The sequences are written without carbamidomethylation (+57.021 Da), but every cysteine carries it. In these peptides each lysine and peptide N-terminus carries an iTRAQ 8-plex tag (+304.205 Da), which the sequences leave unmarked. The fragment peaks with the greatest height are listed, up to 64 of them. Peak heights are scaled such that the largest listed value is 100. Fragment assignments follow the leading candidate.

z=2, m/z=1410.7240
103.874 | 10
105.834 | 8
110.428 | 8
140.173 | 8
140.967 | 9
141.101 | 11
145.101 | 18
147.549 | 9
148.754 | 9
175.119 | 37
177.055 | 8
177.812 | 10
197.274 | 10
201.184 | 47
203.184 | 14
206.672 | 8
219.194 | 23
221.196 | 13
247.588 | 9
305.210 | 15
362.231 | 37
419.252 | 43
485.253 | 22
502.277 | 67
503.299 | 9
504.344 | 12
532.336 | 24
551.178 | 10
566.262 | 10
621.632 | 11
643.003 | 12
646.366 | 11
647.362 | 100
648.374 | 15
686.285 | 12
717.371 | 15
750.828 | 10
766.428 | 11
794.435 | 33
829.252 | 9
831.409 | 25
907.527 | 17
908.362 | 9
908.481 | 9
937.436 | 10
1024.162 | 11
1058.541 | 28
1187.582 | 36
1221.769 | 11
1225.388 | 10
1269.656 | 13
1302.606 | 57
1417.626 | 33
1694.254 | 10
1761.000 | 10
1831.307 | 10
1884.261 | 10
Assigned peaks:
- y1, 175.119
- b1, 362.231
- b2, 419.252
- b3, 532.336
- b4, 647.362
- b5, 794.435
- y4-64, 502.277
- y7-64, 831.409
- y11-64, 1302.606
- y12-64, 1417.626
- a3, 504.344
- intact tag, 305.210
Assignment: GGLDFLKDDENINSQPFM(+15.99)R (prob. 90%)
Modifications: oxidation on M18
Chemical formula: C109[13C]14H194N32[15N]2O39S
Intensity explained: 45%
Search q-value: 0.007
Protein: Ribulose bisphosphate carboxylase large chain (rbcL, Q9TK52)
Organism: Phaeodactylum tricornutum
Observed mass: 2819.433 Da

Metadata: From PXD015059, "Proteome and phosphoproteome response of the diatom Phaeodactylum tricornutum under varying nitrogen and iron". The biological material was derived from Phaeodactylum tricornutum. Sample conditions: material: cells. The sample was digested using trypsin. Data were collected on LTQ Orbitrap Velos.